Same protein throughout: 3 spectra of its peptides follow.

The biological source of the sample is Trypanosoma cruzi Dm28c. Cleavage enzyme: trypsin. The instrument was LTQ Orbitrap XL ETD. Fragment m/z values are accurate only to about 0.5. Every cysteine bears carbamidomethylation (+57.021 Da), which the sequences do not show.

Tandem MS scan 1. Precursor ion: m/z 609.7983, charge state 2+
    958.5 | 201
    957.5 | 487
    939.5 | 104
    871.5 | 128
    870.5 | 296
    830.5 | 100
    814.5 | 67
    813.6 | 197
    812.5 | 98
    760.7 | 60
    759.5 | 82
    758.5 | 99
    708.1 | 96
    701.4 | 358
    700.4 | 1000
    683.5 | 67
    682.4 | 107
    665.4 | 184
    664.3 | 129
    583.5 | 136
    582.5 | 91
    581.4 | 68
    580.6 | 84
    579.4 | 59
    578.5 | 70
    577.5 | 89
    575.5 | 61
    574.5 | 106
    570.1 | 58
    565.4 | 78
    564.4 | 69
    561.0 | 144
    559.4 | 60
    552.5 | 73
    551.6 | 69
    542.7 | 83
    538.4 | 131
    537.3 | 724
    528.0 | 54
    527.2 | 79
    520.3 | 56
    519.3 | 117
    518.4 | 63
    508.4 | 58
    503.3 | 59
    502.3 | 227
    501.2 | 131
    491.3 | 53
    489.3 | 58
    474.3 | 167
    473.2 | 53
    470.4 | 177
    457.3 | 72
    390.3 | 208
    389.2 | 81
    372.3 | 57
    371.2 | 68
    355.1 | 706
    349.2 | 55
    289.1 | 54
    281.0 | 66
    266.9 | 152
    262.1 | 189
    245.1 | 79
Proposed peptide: FNSGLYFTNR
Reliability: 0.99
Identified fragments: [(245.1, "b2-NH3"), (262.1, "b2"), (289.1, "y2"), (349.2, "b3"), (389.2, "b4-NH3"), (390.3, "y3"), (491.3, "a5"), (501.2, "b5-H2O"), (502.3, "b5-NH3"), (503.3, "b5-NH3+i"), (519.3, "b5"), (537.3, "y4"), (538.4, "y4+i"), (664.3, "b6-H2O"), (665.4, "b6-NH3"), (682.4, "b6 or y5-H2O"), (700.4, "y5"), (701.4, "y5+i"), (812.5, "b7-NH3"), (813.6, "y6"), (814.5, "y6+i"), (870.5, "y7"), (871.5, "y7+i"), (939.5, "y8-H2O"), (957.5, "y8"), (958.5, "y8+i")]

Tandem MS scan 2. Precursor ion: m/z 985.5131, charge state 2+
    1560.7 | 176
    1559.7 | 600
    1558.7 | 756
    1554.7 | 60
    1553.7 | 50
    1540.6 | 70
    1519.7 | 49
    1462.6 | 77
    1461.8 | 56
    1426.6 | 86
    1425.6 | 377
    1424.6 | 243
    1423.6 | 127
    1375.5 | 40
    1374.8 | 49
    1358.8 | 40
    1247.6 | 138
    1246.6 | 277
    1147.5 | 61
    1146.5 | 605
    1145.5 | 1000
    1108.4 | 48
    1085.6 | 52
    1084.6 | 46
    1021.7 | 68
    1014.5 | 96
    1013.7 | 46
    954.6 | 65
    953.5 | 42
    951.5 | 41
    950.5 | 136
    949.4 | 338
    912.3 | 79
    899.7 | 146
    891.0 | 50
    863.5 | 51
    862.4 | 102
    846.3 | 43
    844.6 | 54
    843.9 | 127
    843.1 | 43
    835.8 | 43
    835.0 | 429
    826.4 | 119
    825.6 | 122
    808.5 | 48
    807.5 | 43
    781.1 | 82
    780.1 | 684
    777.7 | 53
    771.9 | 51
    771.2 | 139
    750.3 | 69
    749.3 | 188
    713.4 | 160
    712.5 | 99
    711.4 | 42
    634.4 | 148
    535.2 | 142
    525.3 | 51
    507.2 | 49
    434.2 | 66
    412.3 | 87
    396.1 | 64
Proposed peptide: LAVQPSQTPVSLDVTSGDR
Reliability: 0.99
Identified fragments: [(412.3, "b4"), (434.2, "y4"), (535.2, "y5"), (634.4, "y6"), (749.3, "y7"), (750.3, "y7+i"), (780.1, "y15(2+)"), (807.5, "b8-H2O"), (808.5, "b8-NH3"), (835.0, "y16-H2O(2+)"), (843.9, "y16(2+)"), (862.4, "y8"), (863.5, "y8+i"), (949.4, "y9"), (950.5, "y9+i"), (1145.5, "y11"), (1146.5, "y11+i"), (1246.6, "y12"), (1247.6, "y12+i"), (1374.8, "y13"), (1461.8, "y14"), (1519.7, "b15-NH3"), (1540.6, "y15-H2O"), (1558.7, "y15"), (1559.7, "y15+i")]

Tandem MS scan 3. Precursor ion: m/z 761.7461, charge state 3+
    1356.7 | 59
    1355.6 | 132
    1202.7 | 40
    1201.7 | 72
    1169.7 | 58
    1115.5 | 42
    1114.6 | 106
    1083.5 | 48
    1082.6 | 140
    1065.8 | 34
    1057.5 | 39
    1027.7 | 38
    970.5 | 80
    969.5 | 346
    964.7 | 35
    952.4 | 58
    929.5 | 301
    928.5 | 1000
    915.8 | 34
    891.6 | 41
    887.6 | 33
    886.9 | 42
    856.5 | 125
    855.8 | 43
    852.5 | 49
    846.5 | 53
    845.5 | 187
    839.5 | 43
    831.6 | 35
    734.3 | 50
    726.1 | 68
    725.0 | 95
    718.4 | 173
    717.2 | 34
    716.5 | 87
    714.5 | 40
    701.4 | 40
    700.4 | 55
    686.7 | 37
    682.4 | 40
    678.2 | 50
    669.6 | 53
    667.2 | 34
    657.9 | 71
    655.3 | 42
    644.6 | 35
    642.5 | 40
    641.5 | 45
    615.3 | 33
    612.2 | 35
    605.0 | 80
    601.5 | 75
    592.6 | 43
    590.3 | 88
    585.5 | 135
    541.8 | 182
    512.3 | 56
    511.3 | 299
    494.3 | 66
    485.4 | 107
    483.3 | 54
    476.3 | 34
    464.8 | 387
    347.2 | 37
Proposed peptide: SPVNIPTFLLSGEPIQNESLK
Reliability: 0.99
Identified fragments: [(347.2, "y3"), (464.8, "y8(2+)"), (476.3, "y4"), (485.4, "b9(2+)"), (494.3, "b5-NH3"), (511.3, "b5"), (512.3, "b5+i"), (541.8, "b10(2+)"), (585.5, "b11(2+)"), (590.3, "y5"), (601.5, "y11(2+)"), (605.0, "b12-H2O(2+)"), (657.9, "y12(2+)"), (700.4, "y6-H2O"), (714.5, "y13(2+)"), (718.4, "y6"), (831.6, "y7"), (839.5, "b8-NH3"), (856.5, "b8"), (886.9, "y16(2+)"), (928.5, "y8"), (929.5, "y8+i"), (969.5, "b9"), (970.5, "b9+i"), (1057.5, "y9"), (1082.6, "b10"), (1083.5, "b10+i"), (1114.6, "y10"), (1115.5, "y10+i"), (1169.7, "b11"), (1201.7, "y11"), (1202.7, "y11+i"), (1355.6, "b13"), (1356.7, "b13+i")]

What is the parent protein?
Mitochondrial RNA binding protein (TCDM_08720, V5BBM3).

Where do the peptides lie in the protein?
FNSGLYFTNR (232-241), LAVQPSQTPVSLDVTSGDR (248-266), SPVNIPTFLLSGEPIQNESLK (288-308).

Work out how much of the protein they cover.
They cover 50 of 375 residues (13%).